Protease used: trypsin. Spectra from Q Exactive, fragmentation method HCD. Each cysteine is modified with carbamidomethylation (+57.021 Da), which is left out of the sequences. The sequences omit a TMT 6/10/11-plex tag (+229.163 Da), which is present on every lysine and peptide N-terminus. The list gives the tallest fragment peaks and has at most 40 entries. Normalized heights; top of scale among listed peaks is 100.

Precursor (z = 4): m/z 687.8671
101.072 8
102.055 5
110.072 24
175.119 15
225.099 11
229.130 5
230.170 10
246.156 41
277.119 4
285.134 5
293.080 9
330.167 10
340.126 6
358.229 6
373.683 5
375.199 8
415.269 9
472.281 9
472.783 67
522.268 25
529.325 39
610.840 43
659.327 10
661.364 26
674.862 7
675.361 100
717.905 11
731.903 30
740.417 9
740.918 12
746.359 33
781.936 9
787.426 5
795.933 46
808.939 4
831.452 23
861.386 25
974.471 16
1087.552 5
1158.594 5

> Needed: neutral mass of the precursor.
2747.439 Da, obtained as 4 × (m/z − 1.00728).

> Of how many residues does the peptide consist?
19 residues in total.

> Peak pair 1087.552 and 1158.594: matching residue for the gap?
That is a gap of 71.042, so it matches alanine (A) (residue mass 71.037).

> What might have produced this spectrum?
{"QNKDLM[+31.9898]ELQALIDSHFEAR": "probable"}

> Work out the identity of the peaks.
b7 2+ at 675.361, b4 2+ at 472.783, b9 2+ at 795.933, b6 2+ at 610.840, y2 at 246.156, b5 2+ at 529.325, y6 at 746.359, b8 2+ at 731.903, y7 at 861.386, y4 at 522.268, H immonium at 110.072, b10 2+ at 831.452, y8 at 974.471, y1 at 175.119, SH internal at 225.099, y5 at 659.327, intact tag at 230.170, y5 2+ at 330.167, M[+31.9898]E internal at 293.080, b3 2+ at 415.269, Q immonium at 101.072, y3 at 375.199, DSH internal at 340.126, b1 at 358.229, b9-NH3 2+ at 787.426, HF internal at 285.134, y10 at 1158.594, y9 at 1087.552, E immonium at 102.055, y6 2+ at 373.683, y2-NH3 at 229.130, FE internal at 277.119